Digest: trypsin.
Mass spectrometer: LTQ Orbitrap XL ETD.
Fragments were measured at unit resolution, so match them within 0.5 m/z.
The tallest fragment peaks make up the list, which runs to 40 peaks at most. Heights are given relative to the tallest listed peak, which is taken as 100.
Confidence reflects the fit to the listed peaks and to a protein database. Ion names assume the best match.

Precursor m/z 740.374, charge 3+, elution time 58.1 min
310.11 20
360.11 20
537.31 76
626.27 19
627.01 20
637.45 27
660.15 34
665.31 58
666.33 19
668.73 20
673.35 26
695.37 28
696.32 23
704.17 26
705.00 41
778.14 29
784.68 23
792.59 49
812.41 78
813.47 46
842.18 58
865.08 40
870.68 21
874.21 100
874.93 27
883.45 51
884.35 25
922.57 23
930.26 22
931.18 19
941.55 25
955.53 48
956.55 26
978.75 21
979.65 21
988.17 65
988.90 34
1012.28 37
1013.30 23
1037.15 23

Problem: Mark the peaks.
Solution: 310.11 [y2+], 537.31 [y5+], 665.31 [y6+], 812.41 [y7+], 883.45 [y8+], 792.59 [y15++], 874.21 [y16++], 988.17 [y18++], 360.11 [b3+], 668.73 [b12++], 778.14 [b14++], 842.18 [b15++], 870.68 [b16++], 955.53 [b18++], 1037.15 [b19++], 695.37 [b13-H2O++], 666.33 [y6+ isotope], 813.47 [y7+ isotope], 884.35 [y8+ isotope]

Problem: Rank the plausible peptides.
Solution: {"MLDIYVGKDATEAFQGGIYK": 0.99}

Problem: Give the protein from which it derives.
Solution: Fatty acid desaturase (TCDM_09541, V5D5L9), residues 250 to 269.

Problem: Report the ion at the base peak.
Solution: Peak at m/z 874.21, assigned y16++: the last 16 residues (YVGKDATEAFQGGIYK), charge 2+.